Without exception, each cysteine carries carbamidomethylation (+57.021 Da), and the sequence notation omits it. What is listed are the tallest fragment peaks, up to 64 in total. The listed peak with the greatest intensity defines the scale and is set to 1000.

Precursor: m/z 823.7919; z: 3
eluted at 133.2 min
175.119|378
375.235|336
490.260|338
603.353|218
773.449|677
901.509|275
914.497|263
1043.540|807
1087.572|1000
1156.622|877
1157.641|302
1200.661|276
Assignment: TIRDLDTVELILDAQGLLDSIR
Match probability: 99%
Calculated monoisotopic mass: 2468.3486 Da; Precursor mass error: +2.1 ppm; Intensity explained: 95%; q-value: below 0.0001; Observed mass: 2468.354 Da
Fragment matches:
y10: 1087.57
b10: 1156.62
b9: 1043.54
y7: 773.45
y1: 175.12
y4: 490.26
y3: 375.24
y11: 1200.66
y8: 901.51
b8: 914.50
y5: 603.35

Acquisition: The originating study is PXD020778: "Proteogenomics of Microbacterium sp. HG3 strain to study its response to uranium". Derived from Microbacterium sp. Recorded for this sample: strain: HG3. Digest: trypsin. The mass spectrometer used for acquisition was Q Exactive HF.